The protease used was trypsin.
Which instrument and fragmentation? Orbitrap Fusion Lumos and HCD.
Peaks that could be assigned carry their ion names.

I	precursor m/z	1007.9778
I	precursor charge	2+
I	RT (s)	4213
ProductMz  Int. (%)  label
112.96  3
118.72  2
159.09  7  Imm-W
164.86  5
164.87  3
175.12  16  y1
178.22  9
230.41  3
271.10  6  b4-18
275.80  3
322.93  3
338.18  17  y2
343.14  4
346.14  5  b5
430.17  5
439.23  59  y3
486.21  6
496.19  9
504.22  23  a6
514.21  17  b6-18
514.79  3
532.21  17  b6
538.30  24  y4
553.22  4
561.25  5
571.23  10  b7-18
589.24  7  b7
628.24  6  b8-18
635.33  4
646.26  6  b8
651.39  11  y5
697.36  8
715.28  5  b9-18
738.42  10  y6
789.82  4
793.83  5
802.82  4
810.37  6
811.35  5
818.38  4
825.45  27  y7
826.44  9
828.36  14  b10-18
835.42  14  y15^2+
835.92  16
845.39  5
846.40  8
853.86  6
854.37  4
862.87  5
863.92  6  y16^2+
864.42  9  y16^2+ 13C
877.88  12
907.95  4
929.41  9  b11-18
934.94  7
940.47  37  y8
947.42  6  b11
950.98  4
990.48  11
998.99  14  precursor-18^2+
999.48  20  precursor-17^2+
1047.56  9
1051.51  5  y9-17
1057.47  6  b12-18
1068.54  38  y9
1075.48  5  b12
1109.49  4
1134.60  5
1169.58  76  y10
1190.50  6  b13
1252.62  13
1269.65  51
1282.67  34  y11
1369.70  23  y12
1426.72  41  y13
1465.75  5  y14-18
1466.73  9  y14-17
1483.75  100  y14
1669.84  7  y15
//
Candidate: GGSSGWGGSLTQDSSLVTYR
Certainty: 0.99
Modifications: none; Calculated monoisotopic mass: 2013.9392 Da; Bond coverage: 16 of 19; Order taken from the database: G1-S4